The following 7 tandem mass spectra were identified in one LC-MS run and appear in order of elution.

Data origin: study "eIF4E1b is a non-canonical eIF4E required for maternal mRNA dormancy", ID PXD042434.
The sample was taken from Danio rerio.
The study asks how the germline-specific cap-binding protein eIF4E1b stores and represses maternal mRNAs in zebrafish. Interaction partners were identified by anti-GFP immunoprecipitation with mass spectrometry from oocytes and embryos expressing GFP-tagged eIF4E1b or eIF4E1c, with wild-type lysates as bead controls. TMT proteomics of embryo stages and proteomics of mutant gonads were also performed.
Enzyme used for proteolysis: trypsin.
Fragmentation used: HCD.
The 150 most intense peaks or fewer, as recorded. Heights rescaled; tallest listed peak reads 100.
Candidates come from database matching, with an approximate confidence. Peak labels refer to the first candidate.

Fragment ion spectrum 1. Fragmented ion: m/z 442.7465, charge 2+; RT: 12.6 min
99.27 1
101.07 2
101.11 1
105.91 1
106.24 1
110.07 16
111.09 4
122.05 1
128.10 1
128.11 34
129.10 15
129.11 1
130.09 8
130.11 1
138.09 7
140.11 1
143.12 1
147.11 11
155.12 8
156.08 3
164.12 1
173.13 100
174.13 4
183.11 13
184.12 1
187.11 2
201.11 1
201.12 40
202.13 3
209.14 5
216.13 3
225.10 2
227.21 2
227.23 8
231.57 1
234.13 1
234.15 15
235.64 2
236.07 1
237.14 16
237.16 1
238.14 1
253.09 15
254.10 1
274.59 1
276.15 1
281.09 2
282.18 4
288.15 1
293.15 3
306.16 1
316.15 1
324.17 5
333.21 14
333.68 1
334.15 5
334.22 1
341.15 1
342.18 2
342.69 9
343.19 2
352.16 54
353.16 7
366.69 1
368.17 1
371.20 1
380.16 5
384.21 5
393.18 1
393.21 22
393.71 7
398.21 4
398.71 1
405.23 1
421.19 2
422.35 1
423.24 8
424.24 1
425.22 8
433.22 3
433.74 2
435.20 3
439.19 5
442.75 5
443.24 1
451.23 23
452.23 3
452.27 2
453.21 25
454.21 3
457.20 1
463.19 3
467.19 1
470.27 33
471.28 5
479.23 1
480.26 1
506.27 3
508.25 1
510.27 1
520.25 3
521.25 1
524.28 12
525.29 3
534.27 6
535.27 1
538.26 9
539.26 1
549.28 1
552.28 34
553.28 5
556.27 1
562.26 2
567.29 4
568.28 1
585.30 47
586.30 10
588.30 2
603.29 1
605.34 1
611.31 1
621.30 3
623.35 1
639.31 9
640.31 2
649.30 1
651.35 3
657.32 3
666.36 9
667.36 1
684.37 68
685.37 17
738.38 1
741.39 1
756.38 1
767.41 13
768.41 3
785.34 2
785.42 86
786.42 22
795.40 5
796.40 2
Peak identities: 173.13 is a_2+; 785.42 is y_7+; 684.37 is y_6+; 352.16 is internal VDH; 585.30 is y_5+; 201.12 is b_2+; 552.28 is b_5+; 470.27 is y_4+; 453.21 is internal TVDH; 451.23 is internal VDHV; 393.21 is y_7++; 786.42 is y_7+ isotope; 685.37 is y_6+ isotope; 110.07 is imm(H); 237.14 is internal HV; 253.09 is internal DH; 234.15 is y_2+; 129.10 is y_1-H2O+; 333.21 is y_3+; 183.11 is b_2-H2O+; 767.41 is y_7-H2O+; 524.28 is a_5+; 147.11 is y_1+; 586.30 is y_5+ isotope; 666.36 is y_6-H2O+; 342.69 is y_6++; 130.09 is y_1-NH3+; 393.71 is y_7++ isotope; 353.16 is internal VDH isotope; 534.27 is b_5-H2O+; 209.14 is internal HV-CO; 553.28 is b_5+ isotope; 471.28 is y_4+ isotope; 442.75 is parent++; 384.21 is y_7-H2O++; 324.17 is internal HVS; 439.19 is internal DHVS; 174.13 is a_2+ isotope; 567.29 is y_5-H2O+; 282.18 is b_3-H2O+; 651.35 is b_6+; 293.15 is y_5++; 525.29 is a_5+ isotope; 452.23 is internal VDHV isotope; 454.21 is internal TVDH isotope; 216.13 is y_2-H2O+; 768.41 is y_7-H2O+ isotope; 202.13 is b_2+ isotope; 225.10 is internal DH-CO; 433.74 is parent-H2O++; 187.11 is internal VS; 235.64 is y_4++; 343.19 is y_6++ isotope; 452.27 is y_4-H2O+; 667.36 is y_6-H2O+ isotope; 623.35 is a_6+; 568.28 is y_5-NH3+; 738.38 is b_7+; 316.15 is internal TVD; 101.11 is imm(K); 443.24 is parent++ isotope; 333.68 is y_6-H2O++; 184.12 is b_2-H2O+ isotope; 306.16 is internal HVS-H2O; 334.22 is y_3+ isotope; 238.14 is internal HV isotope; 254.10 is internal DH isotope; 535.27 is b_5-H2O+ isotope; 130.11 is y_1-H2O+ isotope
Candidates:
  VTVDHVSK, 0.99
Modified residues: none
Theoretical neutral mass: 883.4763 Da
Protein: Epiplakin isoform X1 (eppk1, A0AC58HX54)
Measured neutral mass: 883.478 Da

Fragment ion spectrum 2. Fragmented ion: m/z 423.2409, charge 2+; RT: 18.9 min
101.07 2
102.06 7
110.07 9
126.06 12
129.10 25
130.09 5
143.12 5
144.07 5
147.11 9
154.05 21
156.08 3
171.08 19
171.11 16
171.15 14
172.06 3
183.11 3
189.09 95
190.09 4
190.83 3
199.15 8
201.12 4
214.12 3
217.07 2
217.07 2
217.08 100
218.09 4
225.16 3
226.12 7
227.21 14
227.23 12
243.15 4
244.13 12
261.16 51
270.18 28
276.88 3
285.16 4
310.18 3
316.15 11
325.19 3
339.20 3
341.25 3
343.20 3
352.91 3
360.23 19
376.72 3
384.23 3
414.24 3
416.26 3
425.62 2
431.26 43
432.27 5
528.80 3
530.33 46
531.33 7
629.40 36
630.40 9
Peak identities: 217.08 is b_2+; 189.09 is a_2+; 261.16 is y_2+; 530.33 is y_5+; 431.26 is y_4+; 629.40 is y_6+; 270.18 is internal VVA; 129.10 is y_1-H2O+; 360.23 is y_3+; 171.11 is internal VA; 171.15 is internal VV-CO; 244.13 is y_2-NH3+; 316.15 is b_3+; 630.40 is y_6+ isotope; 147.11 is y_1+; 199.15 is internal VV; 531.33 is y_5+ isotope; 102.06 is imm(E); 130.09 is y_1-NH3+; 432.27 is y_4+ isotope; 143.12 is internal VA-CO; 285.16 is internal AVN; 218.09 is b_2+ isotope; 190.09 is a_2+ isotope; 243.15 is y_2-H2O+; 343.20 is y_3-NH3+; 214.12 is internal VN; 384.23 is internal VAVN; 414.24 is parent-H2O++
Candidates:
  SEVVAVNK, 0.99
Modified residues: none
Theoretical neutral mass: 844.4654 Da
Protein: protein-ribulosamine 3-kinase (fn3krp, A8KBX3)
Measured neutral mass: 844.467 Da

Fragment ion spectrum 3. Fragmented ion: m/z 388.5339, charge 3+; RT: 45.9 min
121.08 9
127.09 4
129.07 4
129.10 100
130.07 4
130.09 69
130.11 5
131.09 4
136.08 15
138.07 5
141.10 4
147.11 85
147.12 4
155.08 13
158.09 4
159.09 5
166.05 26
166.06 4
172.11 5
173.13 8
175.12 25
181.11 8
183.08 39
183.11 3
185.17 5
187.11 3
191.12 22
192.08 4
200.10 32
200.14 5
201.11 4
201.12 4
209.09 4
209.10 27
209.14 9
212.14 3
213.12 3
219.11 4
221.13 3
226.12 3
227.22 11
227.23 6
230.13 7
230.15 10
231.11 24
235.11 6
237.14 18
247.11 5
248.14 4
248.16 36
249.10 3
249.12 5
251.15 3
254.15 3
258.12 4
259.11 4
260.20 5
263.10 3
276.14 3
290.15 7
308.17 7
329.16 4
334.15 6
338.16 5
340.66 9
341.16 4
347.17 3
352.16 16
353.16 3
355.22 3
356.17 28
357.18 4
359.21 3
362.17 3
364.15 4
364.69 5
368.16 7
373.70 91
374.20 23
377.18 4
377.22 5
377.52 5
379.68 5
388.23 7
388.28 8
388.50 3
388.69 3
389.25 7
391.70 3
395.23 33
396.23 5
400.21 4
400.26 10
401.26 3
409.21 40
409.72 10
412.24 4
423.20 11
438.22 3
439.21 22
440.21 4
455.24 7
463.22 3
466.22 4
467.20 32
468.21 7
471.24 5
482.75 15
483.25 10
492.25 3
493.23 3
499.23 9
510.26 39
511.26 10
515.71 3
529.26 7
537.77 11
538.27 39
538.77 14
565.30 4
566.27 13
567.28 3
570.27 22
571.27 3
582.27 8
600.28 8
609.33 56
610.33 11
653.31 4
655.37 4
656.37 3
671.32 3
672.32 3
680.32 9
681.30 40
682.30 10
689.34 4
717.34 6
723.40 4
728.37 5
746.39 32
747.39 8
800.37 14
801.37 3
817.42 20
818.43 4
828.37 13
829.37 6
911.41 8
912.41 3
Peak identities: 129.10 is y_1-H2O+; 373.70 is y_6++; 147.11 is y_1+; 130.09 is y_1-NH3+; 609.33 is y_5+; 409.21 is y_7++; 510.26 is y_4+; 538.27 is y_9-NH3++; 183.08 is b_2-NH3+; 248.16 is y_2+; 395.23 is y_3+; 746.39 is y_6+; 200.10 is b_2+; 356.17 is internal FAH; 209.10 is internal AH; 231.11 is internal FT-H2O; 374.20 is y_6++ isotope; 191.12 is internal FA-CO; 817.42 is y_7+; 237.14 is internal HV; 352.16 is internal HVD; 482.75 is y_8++; 538.77 is y_9-NH3++ isotope; 610.33 is y_5+ isotope; 423.20 is internal AHVD; 537.77 is y_9-H2O++; 230.15 is y_2-H2O+; 511.26 is y_4+ isotope; 483.25 is y_8++ isotope; 409.72 is y_7++ isotope; 209.14 is internal HV-CO; 499.23 is internal HVDF; 747.39 is y_6+ isotope; 181.11 is internal AH-CO; 455.24 is internal FAHV; 308.17 is internal AHV; 235.11 is internal DF-CO; 364.69 is y_6-H2O++; 172.11 is a_2+; 377.22 is y_3-H2O+; 249.12 is internal FT; 396.23 is y_3+ isotope; 728.37 is y_6-H2O+; 130.11 is y_1-H2O+ isotope; 219.11 is internal FA; 357.18 is internal FAH isotope; 201.11 is b_2+ isotope; 131.09 is y_1-NH3+ isotope; 329.16 is b_3-H2O+; 818.43 is y_7+ isotope; 400.21 is y_7-H2O++; 248.14 is internal QF-CO; 364.15 is internal DFT; 347.17 is b_3+; 362.17 is internal VDF; 492.25 is y_4-H2O+; 463.22 is internal VDFT; 221.13 is internal FT-CO; 276.14 is internal QF; 493.23 is y_4-NH3+; 263.10 is internal DF
Candidates:
  AQFAHVDFTK, 0.99
Modified residues: none
Theoretical neutral mass: 1162.5771 Da
Protein: Small ribosomal subunit protein mS40 (mrps18b, Q566S7)
Measured neutral mass: 1162.580 Da

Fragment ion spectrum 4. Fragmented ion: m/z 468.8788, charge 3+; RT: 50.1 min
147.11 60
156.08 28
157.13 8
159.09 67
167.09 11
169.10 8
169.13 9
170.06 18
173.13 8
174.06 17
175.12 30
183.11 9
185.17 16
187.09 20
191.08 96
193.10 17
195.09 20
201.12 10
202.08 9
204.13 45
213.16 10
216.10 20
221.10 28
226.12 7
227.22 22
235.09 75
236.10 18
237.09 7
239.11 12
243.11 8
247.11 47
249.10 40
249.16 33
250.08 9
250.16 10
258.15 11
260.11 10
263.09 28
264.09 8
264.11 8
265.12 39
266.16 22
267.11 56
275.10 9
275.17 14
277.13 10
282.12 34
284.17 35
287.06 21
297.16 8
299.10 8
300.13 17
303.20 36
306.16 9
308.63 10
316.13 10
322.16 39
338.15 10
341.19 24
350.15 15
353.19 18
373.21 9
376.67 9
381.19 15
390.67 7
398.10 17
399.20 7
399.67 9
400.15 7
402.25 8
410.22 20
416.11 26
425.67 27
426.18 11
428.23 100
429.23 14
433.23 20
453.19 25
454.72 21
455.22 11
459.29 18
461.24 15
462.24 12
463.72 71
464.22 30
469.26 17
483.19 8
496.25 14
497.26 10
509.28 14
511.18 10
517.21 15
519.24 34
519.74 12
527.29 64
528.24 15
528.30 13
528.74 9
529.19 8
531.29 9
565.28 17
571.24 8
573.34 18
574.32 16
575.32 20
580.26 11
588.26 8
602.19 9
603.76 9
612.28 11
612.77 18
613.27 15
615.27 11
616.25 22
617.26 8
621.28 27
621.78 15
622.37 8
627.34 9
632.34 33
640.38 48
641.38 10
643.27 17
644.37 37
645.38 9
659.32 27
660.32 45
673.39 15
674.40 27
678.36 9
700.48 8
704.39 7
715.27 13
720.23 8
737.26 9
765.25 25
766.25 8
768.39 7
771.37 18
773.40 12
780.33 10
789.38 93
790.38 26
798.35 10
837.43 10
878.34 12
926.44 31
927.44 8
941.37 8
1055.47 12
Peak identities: 428.23 is y_4+; 789.38 is y_7+; 463.72 is y_8++; 159.09 is imm(W); 527.29 is y_5+; 147.11 is y_1+; 640.38 is y_6+; 322.16 is a_2+; 284.17 is y_2+; 519.24 is y_9-H2O++; 282.12 is internal SGH; 926.44 is y_8+; 464.22 is y_8++ isotope; 621.28 is y_10++; 416.11 is internal EHC[+45.9877]; 790.38 is y_7+ isotope; 453.19 is internal WEH; 765.25 is b_5+; 341.19 is y_3+; 266.16 is y_2-H2O+; 616.25 is b_4+; 454.72 is y_8-H2O++; 410.22 is y_4-H2O+; 612.77 is y_10-NH3++; 771.37 is y_7-H2O+; 398.10 is internal EHC[+45.9877]-H2O; 613.27 is y_10-NH3++ isotope; 381.19 is internal VSGH; 621.78 is y_10++ isotope; 350.15 is b_2+; 528.24 is y_9++; 509.28 is y_5-H2O+; 429.23 is y_4+ isotope; 528.30 is y_5+ isotope; 878.34 is b_6+; 519.74 is y_9-H2O++ isotope; 1055.47 is y_9+; 455.22 is y_8-H2O++ isotope; 612.28 is y_10-H2O++; 641.38 is y_6+ isotope; 308.63 is b_4++; 602.19 is internal WEHC[+45.9877]; 737.26 is a_5+; 528.74 is y_9++ isotope; 588.26 is a_4+; 927.44 is y_8+ isotope; 264.11 is internal SGH-H2O; 529.19 is internal EHC[+45.9877]L; 622.37 is y_6-H2O+; 617.26 is b_4+ isotope; 766.25 is b_5+ isotope; 400.15 is internal HC[+45.9877]L
Candidates:
  YWEHC[+45.9877]LVSGHK, 0.90
Measured neutral mass: 1403.615 Da

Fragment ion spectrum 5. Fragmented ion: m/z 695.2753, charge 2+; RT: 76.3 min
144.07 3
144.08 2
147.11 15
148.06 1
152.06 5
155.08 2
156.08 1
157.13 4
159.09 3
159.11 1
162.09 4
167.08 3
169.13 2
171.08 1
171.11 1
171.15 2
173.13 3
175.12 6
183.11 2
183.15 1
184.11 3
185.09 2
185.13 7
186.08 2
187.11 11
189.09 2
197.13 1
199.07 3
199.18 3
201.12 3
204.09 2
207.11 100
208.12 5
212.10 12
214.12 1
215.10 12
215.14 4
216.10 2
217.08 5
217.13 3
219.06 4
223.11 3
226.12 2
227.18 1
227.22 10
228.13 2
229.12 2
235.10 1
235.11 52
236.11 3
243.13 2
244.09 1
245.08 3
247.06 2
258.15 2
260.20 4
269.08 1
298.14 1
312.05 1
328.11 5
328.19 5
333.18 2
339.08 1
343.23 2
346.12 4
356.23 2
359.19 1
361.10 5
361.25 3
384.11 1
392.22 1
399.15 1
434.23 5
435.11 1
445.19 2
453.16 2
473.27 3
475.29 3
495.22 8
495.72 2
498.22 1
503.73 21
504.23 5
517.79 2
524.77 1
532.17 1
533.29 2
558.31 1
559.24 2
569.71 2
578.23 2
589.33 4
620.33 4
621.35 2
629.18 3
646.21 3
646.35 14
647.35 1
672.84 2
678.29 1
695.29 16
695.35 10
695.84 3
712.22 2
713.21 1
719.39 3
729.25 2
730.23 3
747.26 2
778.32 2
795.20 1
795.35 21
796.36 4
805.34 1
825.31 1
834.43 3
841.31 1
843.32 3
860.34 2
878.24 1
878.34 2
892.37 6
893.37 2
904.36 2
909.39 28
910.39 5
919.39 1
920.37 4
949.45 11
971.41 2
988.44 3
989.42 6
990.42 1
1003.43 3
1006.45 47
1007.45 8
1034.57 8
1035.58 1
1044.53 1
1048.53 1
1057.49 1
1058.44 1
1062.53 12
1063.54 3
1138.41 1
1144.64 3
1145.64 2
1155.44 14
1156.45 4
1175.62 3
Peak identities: 207.11 is a_2+; 235.11 is b_2+; 1006.45 is y_9+; 909.39 is y_8+; 795.35 is y_7+; 503.73 is y_9++; 147.11 is y_1+; 1155.44 is y_10+; 646.35 is y_6+; 212.10 is internal PN; 1007.45 is y_9+ isotope; 495.22 is y_9-NH3++; 892.37 is y_8-NH3+; 989.42 is y_9-NH3+; 208.12 is a_2+ isotope; 910.39 is y_8+ isotope; 504.23 is y_9++ isotope; 361.10 is internal C[+45.9877]PN; 796.36 is y_7+ isotope; 260.20 is y_2+; 215.14 is internal TL; 589.33 is y_5+; 219.06 is internal C[+45.9877]P-CO; 1156.45 is y_10+ isotope; 475.29 is y_4+; 184.11 is internal PN-CO; 236.11 is b_2+ isotope; 988.44 is y_9-H2O+; 646.21 is internal PNC[+45.9877]GNN; 361.25 is y_3+; 216.10 is internal NT; 247.06 is internal C[+45.9877]P; 495.72 is y_9-NH3++ isotope; 893.37 is y_8-NH3+ isotope; 578.23 is y_10++; 569.71 is y_10-NH3++; 778.32 is y_7-NH3+; 343.23 is y_3-H2O+; 1138.41 is y_10-NH3+; 990.42 is y_9-NH3+ isotope; 197.13 is internal TL-H2O; 532.17 is internal PNC[+45.9877]GN; 647.35 is y_6+ isotope; 435.11 is internal NC[+45.9877]GN; 384.11 is b_3+
Candidates:
  SFC[+45.9877]PNC[+45.9877]GNNTLK, 0.90
Protein: RNA-binding protein NOB1 (nob1, I3ISV3)
Measured neutral mass: 1388.536 Da

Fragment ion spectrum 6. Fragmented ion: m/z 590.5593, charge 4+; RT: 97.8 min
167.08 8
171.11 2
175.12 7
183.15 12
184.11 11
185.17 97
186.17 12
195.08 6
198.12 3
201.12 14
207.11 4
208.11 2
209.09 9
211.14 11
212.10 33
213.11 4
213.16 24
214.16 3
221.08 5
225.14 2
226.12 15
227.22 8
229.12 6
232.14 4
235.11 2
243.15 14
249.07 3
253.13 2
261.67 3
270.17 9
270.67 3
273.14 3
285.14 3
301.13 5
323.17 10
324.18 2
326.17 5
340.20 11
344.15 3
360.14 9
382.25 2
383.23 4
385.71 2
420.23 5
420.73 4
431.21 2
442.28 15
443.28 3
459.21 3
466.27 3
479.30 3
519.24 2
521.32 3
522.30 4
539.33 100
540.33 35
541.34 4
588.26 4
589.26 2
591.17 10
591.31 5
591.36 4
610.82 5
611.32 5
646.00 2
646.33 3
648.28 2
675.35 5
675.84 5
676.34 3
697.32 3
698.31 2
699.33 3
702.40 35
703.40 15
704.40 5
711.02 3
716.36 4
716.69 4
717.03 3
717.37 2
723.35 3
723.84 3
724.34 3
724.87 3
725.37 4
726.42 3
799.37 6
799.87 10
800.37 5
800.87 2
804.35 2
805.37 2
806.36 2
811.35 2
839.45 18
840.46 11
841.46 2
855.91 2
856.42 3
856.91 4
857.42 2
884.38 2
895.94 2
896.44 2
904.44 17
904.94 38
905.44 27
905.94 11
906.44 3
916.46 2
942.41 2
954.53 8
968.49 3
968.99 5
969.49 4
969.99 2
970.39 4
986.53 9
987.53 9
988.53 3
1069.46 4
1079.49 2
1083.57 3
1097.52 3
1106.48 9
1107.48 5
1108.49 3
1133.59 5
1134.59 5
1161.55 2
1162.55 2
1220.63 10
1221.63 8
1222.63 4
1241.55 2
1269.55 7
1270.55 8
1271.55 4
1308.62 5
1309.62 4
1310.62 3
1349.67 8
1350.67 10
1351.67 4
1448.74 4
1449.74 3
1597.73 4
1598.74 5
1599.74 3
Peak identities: 539.33 is y_5+; 185.17 is a_2+; 540.33 is y_5+ isotope; 702.40 is y_6+; 212.10 is internal PN; 213.16 is b_2+; 839.45 is y_7+; 904.44 is y_15++; 703.40 is y_6+ isotope; 442.28 is y_4+; 243.15 is internal NK; 201.12 is internal VE-CO; 186.17 is a_2+ isotope; 183.15 is internal PL-CO; 184.11 is internal PN-CO; 211.14 is internal PL; 340.20 is internal PNK; 840.46 is y_7+ isotope; 1350.67 is y_11+ isotope; 799.87 is y_13++ isotope; 1220.63 is y_10+; 986.53 is y_8+; 360.14 is internal PLC[+45.9877]; 987.53 is y_8+ isotope; 270.17 is y_5++; 1349.67 is y_11+; 1221.63 is y_10+ isotope; 175.12 is y_1+; 799.37 is y_13++; 229.12 is internal VE; 968.99 is y_16++ isotope; 1598.74 is y_13+ isotope; 800.37 is y_13++ 2nd isotope; 420.23 is y_7++; 221.08 is internal C[+45.9877]V-CO; 301.13 is internal HY; 611.32 is y_10++ isotope; 1134.59 is y_9+ isotope; 1133.59 is y_9+; 704.40 is y_6+ 2nd isotope; 610.82 is y_10++; 1448.74 is y_12+; 716.69 is y_18+++ isotope; 588.26 is internal PLC[+45.9877]VE; 725.37 is y_12++ isotope; 1597.73 is y_13+; 522.30 is y_5-NH3+; 1222.63 is y_10+ 2nd isotope; 541.34 is y_5+ 2nd isotope; 420.73 is y_7++ isotope; 856.91 is y_14++ 2nd isotope; 213.11 is internal PN isotope; 1351.67 is y_11+ 2nd isotope; 969.49 is y_16++ 2nd isotope; 207.11 is internal SF-CO; 232.14 is y_2+; 716.36 is y_18+++; 214.16 is b_2+ isotope; 273.14 is internal HY-CO; 1599.74 is y_13+ 2nd isotope; 443.28 is y_4+ isotope; 459.21 is internal PLC[+45.9877]V; 724.87 is y_12++; 856.42 is y_14++ isotope; 249.07 is internal C[+45.9877]V; 270.67 is y_5++ isotope; 1449.74 is y_12+ isotope; 968.49 is y_16++; 717.03 is y_18+++ 2nd isotope; 285.14 is internal FH; 699.33 is internal PNKPLC[+45.9877]; 646.33 is y_16+++ isotope; 988.53 is y_8+ 2nd isotope; 855.91 is y_14++; 841.46 is y_7+ 2nd isotope; 589.26 is internal PLC[+45.9877]VE isotope; 235.11 is internal SF; 800.87 is y_13++ 3rd isotope; 969.99 is y_16++ 3rd isotope; 646.00 is y_16+++; 171.11 is internal LG; 519.24 is internal SFFH; 717.37 is y_18+++ 3rd isotope; 857.42 is y_14++ 3rd isotope
Candidates:
  LVPNKPLC[+45.9877]VESFFHYPPLGR, 0.90
Protein: Elongation factor 1-alpha (eef1a1l3, Q7ZWA1)
Measured neutral mass: 2358.208 Da

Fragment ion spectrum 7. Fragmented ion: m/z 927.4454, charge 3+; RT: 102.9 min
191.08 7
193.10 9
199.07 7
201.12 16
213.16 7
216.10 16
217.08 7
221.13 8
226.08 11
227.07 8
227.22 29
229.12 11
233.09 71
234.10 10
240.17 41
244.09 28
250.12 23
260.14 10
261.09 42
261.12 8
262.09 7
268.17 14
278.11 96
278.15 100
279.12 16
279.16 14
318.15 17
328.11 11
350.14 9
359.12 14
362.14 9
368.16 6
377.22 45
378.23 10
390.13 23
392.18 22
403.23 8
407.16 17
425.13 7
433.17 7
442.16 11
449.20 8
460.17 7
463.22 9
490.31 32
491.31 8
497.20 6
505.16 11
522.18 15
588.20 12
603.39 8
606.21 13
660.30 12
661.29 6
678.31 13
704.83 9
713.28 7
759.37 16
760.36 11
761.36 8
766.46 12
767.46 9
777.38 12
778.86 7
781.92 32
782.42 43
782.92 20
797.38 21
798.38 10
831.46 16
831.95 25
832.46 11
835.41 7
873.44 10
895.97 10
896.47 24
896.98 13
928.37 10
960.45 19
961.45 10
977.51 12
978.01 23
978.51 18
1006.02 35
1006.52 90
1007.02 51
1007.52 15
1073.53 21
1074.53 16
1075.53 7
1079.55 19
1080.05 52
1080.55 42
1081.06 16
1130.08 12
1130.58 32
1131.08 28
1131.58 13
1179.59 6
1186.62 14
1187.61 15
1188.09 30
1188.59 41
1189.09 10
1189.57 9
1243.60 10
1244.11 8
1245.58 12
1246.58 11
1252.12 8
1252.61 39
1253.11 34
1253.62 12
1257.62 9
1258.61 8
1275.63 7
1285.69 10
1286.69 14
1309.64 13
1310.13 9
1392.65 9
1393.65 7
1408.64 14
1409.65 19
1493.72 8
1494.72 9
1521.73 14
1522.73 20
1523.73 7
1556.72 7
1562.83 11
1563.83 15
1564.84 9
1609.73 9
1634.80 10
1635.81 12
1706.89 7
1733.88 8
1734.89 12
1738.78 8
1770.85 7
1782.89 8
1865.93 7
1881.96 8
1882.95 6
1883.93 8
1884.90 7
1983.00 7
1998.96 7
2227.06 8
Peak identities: 278.15 is y_2+; 278.11 is b_2+; 377.22 is y_3+; 782.42 is y_13++ isotope; 261.09 is b_2-NH3+; 1006.02 is y_17++; 1130.58 is y_19++ isotope; 781.92 is y_13++; 490.31 is y_4+; 1131.08 is y_19++ 2nd isotope; 831.95 is y_14++ isotope; 978.01 is y_16++ isotope; 250.12 is a_2+; 390.13 is b_3-NH3+; 392.18 is internal YEV; 782.92 is y_13++ 2nd isotope; 1079.55 is y_18++; 978.51 is y_16++ 2nd isotope; 407.16 is b_3+; 279.12 is b_2+ isotope; 831.46 is y_14++; 1563.83 is y_13+ isotope; 522.18 is b_4+; 359.12 is internal NED; 279.16 is y_2+ isotope; 606.21 is b_5-NH3+; 1131.58 is y_19++ 3rd isotope; 977.51 is y_16++; 1130.08 is y_19++; 766.46 is y_6+; 1562.83 is y_13+; 505.16 is b_4-NH3+; 832.46 is y_14++ 2nd isotope; 260.14 is y_2-H2O+; 1243.60 is y_21-NH3++; 378.23 is y_3+ isotope; 895.97 is y_15++; 1564.84 is y_13+ 2nd isotope; 767.46 is y_6+ isotope; 350.14 is internal GYE; 1244.11 is y_21-NH3++ isotope; 603.39 is y_5+; 491.31 is y_4+ isotope; 261.12 is y_2-NH3+; 449.20 is internal GYEV; 1252.12 is y_21++; 460.17 is internal NEDT; 262.09 is b_2-NH3+ isotope; 497.20 is internal FGYE; 368.16 is internal FGY
Candidates:
  YNEDTFGYEVPIREEGDYILVMK, 0.99
Modified residues: none
Theoretical neutral mass: 2779.3051 Da
Protein: Malectin (mlec, A9C3P0)
Measured neutral mass: 2779.314 Da